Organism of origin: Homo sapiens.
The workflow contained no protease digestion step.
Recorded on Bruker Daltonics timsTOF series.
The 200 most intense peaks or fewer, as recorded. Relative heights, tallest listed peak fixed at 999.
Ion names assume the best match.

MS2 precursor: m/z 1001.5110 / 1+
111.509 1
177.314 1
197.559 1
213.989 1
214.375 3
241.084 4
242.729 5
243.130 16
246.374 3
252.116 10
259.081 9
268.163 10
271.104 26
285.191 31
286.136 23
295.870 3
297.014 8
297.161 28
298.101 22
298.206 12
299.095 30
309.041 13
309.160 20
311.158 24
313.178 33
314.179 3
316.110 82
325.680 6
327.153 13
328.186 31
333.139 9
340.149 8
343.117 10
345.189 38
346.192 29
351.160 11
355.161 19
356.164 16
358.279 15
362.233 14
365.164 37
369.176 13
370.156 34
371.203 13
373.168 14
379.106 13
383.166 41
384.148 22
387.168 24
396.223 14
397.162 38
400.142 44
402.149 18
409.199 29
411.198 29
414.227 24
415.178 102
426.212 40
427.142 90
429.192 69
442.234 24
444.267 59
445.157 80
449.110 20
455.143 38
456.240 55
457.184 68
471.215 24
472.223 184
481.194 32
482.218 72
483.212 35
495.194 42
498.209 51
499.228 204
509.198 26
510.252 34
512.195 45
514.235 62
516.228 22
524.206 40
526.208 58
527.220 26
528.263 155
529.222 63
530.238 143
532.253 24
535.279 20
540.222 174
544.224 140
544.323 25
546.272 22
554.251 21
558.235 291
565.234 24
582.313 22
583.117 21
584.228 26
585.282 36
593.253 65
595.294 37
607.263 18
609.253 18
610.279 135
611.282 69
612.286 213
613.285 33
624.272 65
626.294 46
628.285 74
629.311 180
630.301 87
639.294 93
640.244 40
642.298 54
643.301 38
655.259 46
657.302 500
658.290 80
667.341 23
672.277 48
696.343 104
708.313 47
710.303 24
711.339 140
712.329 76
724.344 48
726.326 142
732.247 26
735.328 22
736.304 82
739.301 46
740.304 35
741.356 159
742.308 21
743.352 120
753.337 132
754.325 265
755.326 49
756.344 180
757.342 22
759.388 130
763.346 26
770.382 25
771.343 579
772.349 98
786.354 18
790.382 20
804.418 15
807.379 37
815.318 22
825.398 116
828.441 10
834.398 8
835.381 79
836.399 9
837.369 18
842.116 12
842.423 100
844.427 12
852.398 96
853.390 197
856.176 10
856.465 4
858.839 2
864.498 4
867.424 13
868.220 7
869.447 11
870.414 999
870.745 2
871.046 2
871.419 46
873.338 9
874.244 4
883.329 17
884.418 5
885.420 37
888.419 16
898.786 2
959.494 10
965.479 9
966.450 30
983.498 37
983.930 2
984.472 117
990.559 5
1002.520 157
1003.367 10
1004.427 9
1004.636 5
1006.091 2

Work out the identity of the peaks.
444.267 (y(4)+), 759.388 (y(7)+ +EGE), 888.419 (y(8)+ +E), 243.130 (b(2)+ +LE), 429.192 (b(4)+ +EG), 558.235 (b(5)+ +E), 657.302 (b(6)+ +V), 771.343 (b(7)+ +N), 870.414 (b(8)+ +V), 741.356 (y(7)-H2O+), 540.222 (b(5)-H2O+), 639.294 (b(6)-H2O+), 753.337 (b(7)-H2O+), 754.325 (b(7)-NH3+), 852.398 (b(8)-H2O+), 853.390 (b(8)-NH3+), 530.238 (a(5)+), 629.311 (a(6)+), 743.352 (a(7)+), 842.423 (a(8)+), 983.498 (precursor-H2O+), 984.472 (precursor-NH3+), 286.136 (int(GEV)), 298.101 (int(EEG-H2O)), 313.178 (int(VNV)), 316.110 (int(EEG)), 415.178 (int(EGEV)), 445.157 (int(EEGE)), 314.179 (int(VNV) 13C), 755.326 (b(7)-NH3+ 13C), 772.349 (b(7)+ 13C), 871.419 (b(8)+ 13C)

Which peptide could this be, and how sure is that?
1) LEEGEVNVL [99%]